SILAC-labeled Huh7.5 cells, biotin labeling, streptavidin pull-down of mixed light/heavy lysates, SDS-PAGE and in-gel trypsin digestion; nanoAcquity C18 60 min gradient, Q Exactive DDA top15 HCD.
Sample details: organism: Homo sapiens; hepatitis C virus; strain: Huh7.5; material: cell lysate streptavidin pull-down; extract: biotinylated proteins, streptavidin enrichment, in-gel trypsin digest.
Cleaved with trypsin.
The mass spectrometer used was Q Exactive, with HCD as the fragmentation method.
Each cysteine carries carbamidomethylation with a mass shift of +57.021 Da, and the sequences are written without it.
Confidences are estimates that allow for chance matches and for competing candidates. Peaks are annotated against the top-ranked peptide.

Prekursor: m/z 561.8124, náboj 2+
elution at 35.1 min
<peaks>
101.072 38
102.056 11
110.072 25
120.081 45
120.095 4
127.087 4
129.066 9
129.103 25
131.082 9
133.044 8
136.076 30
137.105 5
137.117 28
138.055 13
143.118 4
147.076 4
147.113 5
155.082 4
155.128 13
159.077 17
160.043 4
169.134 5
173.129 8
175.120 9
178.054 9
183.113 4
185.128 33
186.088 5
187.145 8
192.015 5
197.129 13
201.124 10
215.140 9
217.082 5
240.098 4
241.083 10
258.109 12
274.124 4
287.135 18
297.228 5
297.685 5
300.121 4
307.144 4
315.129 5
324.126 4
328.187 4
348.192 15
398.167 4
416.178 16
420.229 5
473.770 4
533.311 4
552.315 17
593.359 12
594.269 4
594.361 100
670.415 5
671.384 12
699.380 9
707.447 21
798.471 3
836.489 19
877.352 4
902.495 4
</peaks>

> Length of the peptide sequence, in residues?
Its length is 10 residues.

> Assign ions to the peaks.
185.128: y1 +R[Label:13C(6)15N(4)] | 594.361: y5 | 297.685: y5^2 | 707.447: y6 +I | 836.489: y7 +E | 159.077: b2 +TG | 287.135: b3 +Q | 416.178: b4 +E | 473.770: y8-18^2 | 398.167: b4-18 | 131.082: a2 | 315.129: int. GQE | 101.072: immonium Q | 102.056: immonium E

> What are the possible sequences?
1. TGQEIPVNVR[Label:13C(6)15N(4)] (high)